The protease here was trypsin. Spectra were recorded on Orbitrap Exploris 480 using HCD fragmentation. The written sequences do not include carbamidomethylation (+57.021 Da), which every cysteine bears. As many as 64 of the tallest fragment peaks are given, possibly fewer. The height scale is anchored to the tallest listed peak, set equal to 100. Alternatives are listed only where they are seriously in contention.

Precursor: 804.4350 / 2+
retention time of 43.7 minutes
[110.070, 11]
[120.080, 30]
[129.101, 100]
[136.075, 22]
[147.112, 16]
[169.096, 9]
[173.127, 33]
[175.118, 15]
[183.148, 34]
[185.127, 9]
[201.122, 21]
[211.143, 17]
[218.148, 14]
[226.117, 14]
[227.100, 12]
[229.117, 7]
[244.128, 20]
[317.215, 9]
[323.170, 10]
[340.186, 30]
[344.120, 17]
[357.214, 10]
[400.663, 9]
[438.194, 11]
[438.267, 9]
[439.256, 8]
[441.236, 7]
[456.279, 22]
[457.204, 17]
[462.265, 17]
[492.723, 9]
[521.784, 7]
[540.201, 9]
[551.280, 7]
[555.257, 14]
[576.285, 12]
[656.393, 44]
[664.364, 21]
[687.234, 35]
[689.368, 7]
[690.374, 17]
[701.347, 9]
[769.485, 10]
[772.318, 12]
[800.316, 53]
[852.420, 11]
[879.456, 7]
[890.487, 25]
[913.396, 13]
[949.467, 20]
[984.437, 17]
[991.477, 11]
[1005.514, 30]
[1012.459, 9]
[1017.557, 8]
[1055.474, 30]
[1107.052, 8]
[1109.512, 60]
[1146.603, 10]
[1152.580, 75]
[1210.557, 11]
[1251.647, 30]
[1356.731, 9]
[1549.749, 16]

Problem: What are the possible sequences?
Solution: IDKVFDSLLDSSIR (confidence 0.99)

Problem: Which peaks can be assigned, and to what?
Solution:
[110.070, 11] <?>
[120.080, 30] <Imm-F>
[129.101, 100] <?>
[136.075, 22] <?>
[147.112, 16] <?>
[169.096, 9] <?>
[173.127, 33] <?>
[175.118, 15] <y1>
[183.148, 34] <?>
[185.127, 9] <?>
[201.122, 21] <a2>
[211.143, 17] <?>
[218.148, 14] <?>
[226.117, 14] <?>
[227.100, 12] <?>
[229.117, 7] <b2>
[244.128, 20] <?>
[317.215, 9] <?>
[323.170, 10] <?>
[340.186, 30] <b3-NH3>
[344.120, 17] <?>
[357.214, 10] <b3>
[400.663, 9] <?>
[438.194, 11] <?>
[438.267, 9] <b4-H2O>
[439.256, 8] <b4-NH3>
[441.236, 7] <?>
[456.279, 22] <b4>
[457.204, 17] <?>
[462.265, 17] <y4>
[492.723, 9] <?>
[521.784, 7] <?>
[540.201, 9] <?>
[551.280, 7] <?>
[555.257, 14] <?>
[576.285, 12] <?>
[656.393, 44] <?>
[664.364, 21] <?>
[687.234, 35] <?>
[689.368, 7] <?>
[690.374, 17] <y6>
[701.347, 9] <b6-NH3>
[769.485, 10] <?>
[772.318, 12] <?>
[800.316, 53] <?>
[852.420, 11] <?>
[879.456, 7] <?>
[890.487, 25] <y8>
[913.396, 13] <?>
[949.467, 20] <?>
[984.437, 17] <?>
[991.477, 11] <?>
[1005.514, 30] <y9>
[1012.459, 9] <?>
[1017.557, 8] <?>
[1055.474, 30] <?>
[1107.052, 8] <?>
[1109.512, 60] <?>
[1146.603, 10] <b10>
[1152.580, 75] <y10>
[1210.557, 11] <?>
[1251.647, 30] <y11>
[1356.731, 9] <?>
[1549.749, 16] <?>
Probable co-eluting peptide: HGETDM(+15.99)IIAAPIETM(+15.99)IPEIVAK, 3+, precursor 804.41. Ions: y1 147.11, y2 218.15, y3 317.22, b5 540.20, y6 656.39, b6 687.23, b7 800.32, b9 984.44, y9 1017.56, b10 1055.47, y12 1356.73